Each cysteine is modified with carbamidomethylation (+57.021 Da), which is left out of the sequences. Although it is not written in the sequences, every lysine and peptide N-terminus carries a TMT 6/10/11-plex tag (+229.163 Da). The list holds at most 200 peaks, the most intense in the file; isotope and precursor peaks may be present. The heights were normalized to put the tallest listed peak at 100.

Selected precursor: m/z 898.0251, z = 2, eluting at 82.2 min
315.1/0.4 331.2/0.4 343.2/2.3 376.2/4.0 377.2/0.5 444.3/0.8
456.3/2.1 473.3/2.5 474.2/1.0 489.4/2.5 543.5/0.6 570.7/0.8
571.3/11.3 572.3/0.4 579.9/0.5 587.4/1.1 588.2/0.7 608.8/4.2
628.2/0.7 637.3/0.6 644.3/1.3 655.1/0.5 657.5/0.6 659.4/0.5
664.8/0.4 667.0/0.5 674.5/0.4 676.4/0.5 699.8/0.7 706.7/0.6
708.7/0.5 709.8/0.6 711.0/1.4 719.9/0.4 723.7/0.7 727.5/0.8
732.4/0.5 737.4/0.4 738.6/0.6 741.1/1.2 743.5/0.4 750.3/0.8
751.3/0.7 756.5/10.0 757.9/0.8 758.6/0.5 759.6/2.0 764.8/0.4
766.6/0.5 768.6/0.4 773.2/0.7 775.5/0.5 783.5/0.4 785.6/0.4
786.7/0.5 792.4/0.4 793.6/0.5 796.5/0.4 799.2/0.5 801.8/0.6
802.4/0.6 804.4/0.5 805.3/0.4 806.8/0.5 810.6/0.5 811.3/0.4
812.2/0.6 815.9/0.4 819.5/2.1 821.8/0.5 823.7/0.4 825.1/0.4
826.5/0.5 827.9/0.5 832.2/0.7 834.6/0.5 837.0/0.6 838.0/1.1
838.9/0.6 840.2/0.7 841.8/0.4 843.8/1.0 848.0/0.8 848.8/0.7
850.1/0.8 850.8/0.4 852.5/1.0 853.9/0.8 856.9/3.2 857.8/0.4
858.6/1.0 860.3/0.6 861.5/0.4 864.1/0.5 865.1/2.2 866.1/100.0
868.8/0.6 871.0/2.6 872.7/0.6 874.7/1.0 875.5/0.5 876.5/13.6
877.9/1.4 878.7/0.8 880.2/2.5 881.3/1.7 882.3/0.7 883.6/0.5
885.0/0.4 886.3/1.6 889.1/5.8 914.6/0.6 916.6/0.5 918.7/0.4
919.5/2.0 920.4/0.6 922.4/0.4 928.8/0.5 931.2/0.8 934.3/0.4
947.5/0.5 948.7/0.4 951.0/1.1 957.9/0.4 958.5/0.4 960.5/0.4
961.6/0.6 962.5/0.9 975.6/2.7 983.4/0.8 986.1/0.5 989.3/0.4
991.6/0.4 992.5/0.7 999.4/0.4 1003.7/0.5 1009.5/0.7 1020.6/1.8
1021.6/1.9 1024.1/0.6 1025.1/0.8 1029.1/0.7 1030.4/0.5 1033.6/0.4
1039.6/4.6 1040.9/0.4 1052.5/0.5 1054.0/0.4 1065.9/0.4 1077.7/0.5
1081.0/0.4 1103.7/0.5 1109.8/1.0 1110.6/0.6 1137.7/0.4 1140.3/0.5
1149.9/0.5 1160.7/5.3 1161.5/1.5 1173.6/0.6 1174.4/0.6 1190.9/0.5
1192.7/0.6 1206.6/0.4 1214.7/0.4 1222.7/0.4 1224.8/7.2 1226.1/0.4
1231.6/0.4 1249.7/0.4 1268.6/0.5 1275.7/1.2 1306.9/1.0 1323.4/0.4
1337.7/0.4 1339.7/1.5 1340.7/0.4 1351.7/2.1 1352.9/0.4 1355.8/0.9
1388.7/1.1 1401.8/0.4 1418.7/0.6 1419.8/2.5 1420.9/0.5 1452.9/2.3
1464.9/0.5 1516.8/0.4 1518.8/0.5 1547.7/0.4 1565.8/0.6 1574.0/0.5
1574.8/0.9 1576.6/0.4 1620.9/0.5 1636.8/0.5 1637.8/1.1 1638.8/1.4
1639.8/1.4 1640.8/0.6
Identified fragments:
- y1, 376.2
- y2, 489.4
- y5, 756.5
- y6, 919.5
- y9, 1224.8
- y11, 1452.9
- b1, 343.2
- b2, 456.3
- b3, 571.3
- b6, 876.5
- b7, 1039.6
- b11, 1419.8
- prec-H2O++, 889.1
- y1 M+1, 377.2
- b3 M+1, 572.3
- y6 M+1, 920.4
- b11 M+1, 1420.9
Best candidate: IIDGM[+15.9949]TYPGIIK
Match probability: 0.99
Molecular formula: C77[13C]8H141N15[15N]2O22S
Precursor error: -0.6 ppm
Cleavages seen: 7 of 11
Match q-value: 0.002
From protein: Inter-alpha-trypsin inhibitor heavy chain H4 (ITIH4, Q14624)
Residues: 85-96
Measured neutral mass: 1794.036 Da
Residues whose order the peaks leave open: G4-T6, P8-I10

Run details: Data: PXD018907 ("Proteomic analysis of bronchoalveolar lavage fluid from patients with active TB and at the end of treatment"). Sampled organism(s): Homo sapiens. Sample details: material: bronchoalveolar lavage fluid supernatant; mixed groups: active TB pretreatment and end of treatment in one TMT set; extract: albumin and IgG depleted, C18 StageTip fractionated peptides; fraction: fraction 7. Digestion protease: trypsin. Fragmentation by CID; spectra measured on Orbitrap Fusion Lumos. Fragments were measured at unit resolution, so match them within 0.5 m/z.